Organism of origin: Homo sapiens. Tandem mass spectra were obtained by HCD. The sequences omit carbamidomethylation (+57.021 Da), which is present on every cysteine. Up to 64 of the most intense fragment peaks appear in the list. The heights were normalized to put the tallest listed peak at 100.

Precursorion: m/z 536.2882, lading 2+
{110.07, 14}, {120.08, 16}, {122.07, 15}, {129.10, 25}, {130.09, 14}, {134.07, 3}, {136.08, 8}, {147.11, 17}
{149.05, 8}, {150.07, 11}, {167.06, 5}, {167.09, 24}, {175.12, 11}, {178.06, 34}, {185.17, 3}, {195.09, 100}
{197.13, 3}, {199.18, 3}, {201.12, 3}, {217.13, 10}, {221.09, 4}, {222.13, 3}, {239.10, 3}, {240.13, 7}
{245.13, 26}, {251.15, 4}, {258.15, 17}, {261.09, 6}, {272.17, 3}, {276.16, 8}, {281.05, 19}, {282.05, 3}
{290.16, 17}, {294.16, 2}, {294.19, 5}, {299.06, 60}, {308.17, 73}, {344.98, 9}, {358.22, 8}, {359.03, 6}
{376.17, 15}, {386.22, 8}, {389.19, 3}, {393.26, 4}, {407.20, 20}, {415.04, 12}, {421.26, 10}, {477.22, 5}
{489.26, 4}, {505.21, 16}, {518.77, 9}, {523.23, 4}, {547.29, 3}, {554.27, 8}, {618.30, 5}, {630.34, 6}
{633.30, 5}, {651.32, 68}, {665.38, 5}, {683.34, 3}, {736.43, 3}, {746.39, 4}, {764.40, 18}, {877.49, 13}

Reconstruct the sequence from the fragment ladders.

The precursor is at m/z 536.2882, its charge is 2+, and its neutral mass is 1070.562 Da.

Take water plus a proton (19.018) as the start and read the y series from the C-terminus:
y1 147.11: +128.09 = K
y2 276.16: +129.05 = E
y3 407.20: +131.04 = M
y4 554.27: +147.07 = F
y5 651.32: +97.05 = P
y6 764.40: +113.08 = L/I
y7 877.49: +113.09 = L/I
Intact peptide (MH+) less the final y ion: 194.08 = a gap that could be G + H

b-ion series, N-terminus onward, starting at 1.007 (a proton):
b2 195.09: +194.08 = a gap that could be G + H
b3 308.17: +113.08 = L/I
b4 421.26: +113.09 = L/I
b6 665.38: +244.12 = a gap that could be F + P, or L/I + M
End of the b ladder to MH+ - H2O: 388.18 = a stretch of undetermined residues

Sequence with mass gaps: (194.08 Da)LLPFMEK. Any L could be I.

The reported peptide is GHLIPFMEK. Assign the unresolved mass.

GH accounts for the 194.08 gap (calc. 194.080).
The whole peptide comes to 1070.558 Da, against 1070.562 measured.

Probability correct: 0.99
Peaks accounted for: 147.11 -> y1 +K, 276.16 -> y2 +E, 407.20 -> y3 +M, 554.27 -> y4 +F, 651.32 -> y5 +P, 764.40 -> y6 +I, 877.49 -> y7 +L, 195.09 -> b2 +GH, 308.17 -> b3 +L, 421.26 -> b4 +I, 665.38 -> b6 +PF, 129.10 -> y1-H2O, 130.09 -> y1-NH3, 258.15 -> y2-H2O, 389.19 -> y3-H2O, 746.39 -> y6-H2O, 290.16 -> b3-H2O, 167.09 -> a2, 393.26 -> a4, 217.13 -> int. PF-CO, 245.13 -> int. PF, 251.15 -> int. HL, 261.09 -> int. ME, 376.17 -> int. PFM, 489.26 -> int. IPFM, 505.21 -> int. PFME, 110.07 -> H immonium, 120.08 -> F immonium